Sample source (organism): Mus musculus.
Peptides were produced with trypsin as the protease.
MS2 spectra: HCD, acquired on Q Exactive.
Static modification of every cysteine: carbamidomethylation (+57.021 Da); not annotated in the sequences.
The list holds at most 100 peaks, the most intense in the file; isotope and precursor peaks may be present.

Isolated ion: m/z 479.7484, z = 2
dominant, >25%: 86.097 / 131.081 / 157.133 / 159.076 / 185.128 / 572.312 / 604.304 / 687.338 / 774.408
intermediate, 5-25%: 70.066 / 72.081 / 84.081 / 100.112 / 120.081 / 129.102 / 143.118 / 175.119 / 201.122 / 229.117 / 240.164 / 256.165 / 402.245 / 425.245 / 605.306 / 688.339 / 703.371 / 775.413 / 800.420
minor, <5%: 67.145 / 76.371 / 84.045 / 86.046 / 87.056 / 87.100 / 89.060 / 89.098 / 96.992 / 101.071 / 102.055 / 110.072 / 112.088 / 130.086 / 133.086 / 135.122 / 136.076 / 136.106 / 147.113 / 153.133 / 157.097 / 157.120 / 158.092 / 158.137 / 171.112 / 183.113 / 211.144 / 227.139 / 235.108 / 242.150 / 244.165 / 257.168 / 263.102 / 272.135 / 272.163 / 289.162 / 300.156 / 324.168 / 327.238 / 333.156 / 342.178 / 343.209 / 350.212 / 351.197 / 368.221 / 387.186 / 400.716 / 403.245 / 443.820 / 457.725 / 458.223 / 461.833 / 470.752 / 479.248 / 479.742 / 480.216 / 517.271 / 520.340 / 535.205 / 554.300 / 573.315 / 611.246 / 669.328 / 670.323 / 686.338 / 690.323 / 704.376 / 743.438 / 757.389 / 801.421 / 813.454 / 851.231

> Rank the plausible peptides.
SALDFGQSK[Label:13C(6)]
Probability: 99%

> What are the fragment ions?
86.097: L/I immonium
157.133: internal AL-CO
131.081: a2
185.128: internal AL
159.076: b2
687.338: y6
572.312: y5
800.420: y7
425.245: y4
240.164: y2
688.339: y6 13C
120.081: F immonium
229.117: internal LD
201.122: internal LD-CO
801.421: y7 13C
135.122: y1-H2O
158.137: internal AL-CO 13C
573.315: y5 13C
351.197: y3-NH3
87.100: L/I immonium 13C
153.133: y1
101.071: Q immonium
84.045: Q-NH3 immonium
263.102: internal DF
272.163: b3
235.108: internal DF-CO
244.165: a3
333.156: internal FGQ
387.186: b4
368.221: y3
136.106: y1-NH3
400.716: y7^2
669.328: y6-H2O
300.156: internal ALD
554.300: y5-H2O
350.212: y3-H2O

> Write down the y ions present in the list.
y1, y2, y3, y4, y5, y6 and y7.

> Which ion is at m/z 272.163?
m/z 272.163 is assigned as b3, that is, the first 3 residues (SAL), charge 1+.